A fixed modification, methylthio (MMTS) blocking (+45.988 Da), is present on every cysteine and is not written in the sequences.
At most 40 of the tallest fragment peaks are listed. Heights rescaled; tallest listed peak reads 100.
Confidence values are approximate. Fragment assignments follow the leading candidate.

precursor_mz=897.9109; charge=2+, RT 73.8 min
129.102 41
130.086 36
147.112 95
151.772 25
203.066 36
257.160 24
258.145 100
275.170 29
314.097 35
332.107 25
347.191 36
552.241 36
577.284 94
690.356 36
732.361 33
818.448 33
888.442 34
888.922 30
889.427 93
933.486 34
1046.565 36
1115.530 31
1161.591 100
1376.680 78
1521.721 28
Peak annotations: 147.112 y1; 347.191 y3; 577.284 y5; 690.356 y6; 818.448 y7; 933.486 y8; 1046.565 y9; 1161.591 y10; 1376.680 y12; 732.361 y13(2+); 203.066 b2; 332.107 b3; 129.102 y1-18; 130.086 y1-17; 258.145 y2-18; 314.097 b3-18
Call: DSESSQDLDKLTEAEK
Estimated probability: 90%
Modifications: none
Chemical formula: C72H119N19O34
Calculated mass: 1793.8167 Da
Cleavages seen: 11 of 15
Precursor neutral mass: 1793.807 Da

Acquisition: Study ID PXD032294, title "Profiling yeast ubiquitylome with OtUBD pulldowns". Source organism: Saccharomyces cerevisiae. Experimental condition: material: whole cell lysate, affinity pulldown eluate; medium: YPD; time: mid-exponential phase. Proteolysis: trypsin. The instrument was Q Exactive.